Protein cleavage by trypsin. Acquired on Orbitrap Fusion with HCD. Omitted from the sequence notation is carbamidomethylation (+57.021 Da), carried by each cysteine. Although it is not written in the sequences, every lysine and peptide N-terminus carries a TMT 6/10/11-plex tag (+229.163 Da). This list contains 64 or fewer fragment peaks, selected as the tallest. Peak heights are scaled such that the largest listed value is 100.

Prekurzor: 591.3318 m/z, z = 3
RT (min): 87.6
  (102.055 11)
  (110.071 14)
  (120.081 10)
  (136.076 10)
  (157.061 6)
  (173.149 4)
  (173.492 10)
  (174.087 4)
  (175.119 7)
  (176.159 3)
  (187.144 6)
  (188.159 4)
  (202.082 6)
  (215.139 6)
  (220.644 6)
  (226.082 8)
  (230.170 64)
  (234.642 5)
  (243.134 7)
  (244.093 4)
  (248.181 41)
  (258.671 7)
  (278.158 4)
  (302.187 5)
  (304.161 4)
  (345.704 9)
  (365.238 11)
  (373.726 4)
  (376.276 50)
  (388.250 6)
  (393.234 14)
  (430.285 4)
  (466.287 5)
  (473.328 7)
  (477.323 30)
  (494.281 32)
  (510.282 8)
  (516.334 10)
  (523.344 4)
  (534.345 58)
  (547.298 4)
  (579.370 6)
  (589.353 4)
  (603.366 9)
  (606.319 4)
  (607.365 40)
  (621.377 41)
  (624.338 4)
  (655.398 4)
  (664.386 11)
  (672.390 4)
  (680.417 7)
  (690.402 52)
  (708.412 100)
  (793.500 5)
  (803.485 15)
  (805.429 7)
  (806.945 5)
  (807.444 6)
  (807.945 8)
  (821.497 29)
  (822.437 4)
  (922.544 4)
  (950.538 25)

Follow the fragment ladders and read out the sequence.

The neutral mass is 1770.974 Da for the 3+ precursor at m/z 591.3318.

Stepping through the y ions from the C-terminus, beginning from water plus a proton (19.018):
y1 376.276: +357.258 = K(+229.16)
y2 477.323: +101.047 = T
y3 534.345: +57.022 = G
y4 621.377: +87.032 = S
How far from the last y ion to MH+? 1150.60 = a gap (residues unknown)

With a proton (1.007) as the starting point, the b ladder from the N-terminus reads:
b1 393.234: +392.227 = Y with the terminal +229.16
b2 494.281: +101.047 = T
b3 607.365: +113.084 = L/I
b4 708.412: +101.047 = T
b5 821.497: +113.085 = L/I
b6 950.538: +129.041 = E

From b 950.538, y 621.377 and the neutral mass: 201.07 = a mass that would fit N + S

The steps fix YTLTLE{201.07}SGTK, where a mass stands for residues that they leave open. Leu and Ile weigh the same, so both are written L.

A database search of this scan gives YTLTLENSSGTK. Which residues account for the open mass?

NS weighs 201.075, for the gap of 201.07.
Calculated mass 1770.977 Da; observed 1770.974 Da.

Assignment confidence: 0.95
Identified fragments: [(102.055, "imm. E"), (136.076, "imm. Y"), (174.087, "internal NS-CO"), (187.144, "internal TL-CO"), (202.082, "internal NS"), (215.139, "internal TL"), (226.082, "internal EN-H2O"), (230.170, "whole tag"), (243.134, "internal LE"), (244.093, "internal EN"), (258.671, "y3-H2O++"), (302.187, "y4-H2O++"), (345.704, "y5-H2O++"), (365.238, "a1"), (376.276, "y1"), (393.234, "b1"), (466.287, "a2"), (477.323, "y2"), (494.281, "b2"), (516.334, "y3-H2O"), (534.345, "y3"), (579.370, "a3"), (589.353, "b3-H2O"), (603.366, "y4-H2O"), (607.365, "b3"), (621.377, "y4"), (680.417, "a4"), (690.402, "b4-H2O"), (708.412, "b4"), (793.500, "a5"), (803.485, "b5-H2O"), (805.429, "y6-NH3"), (821.497, "b5"), (922.544, "a6"), (950.538, "b6")]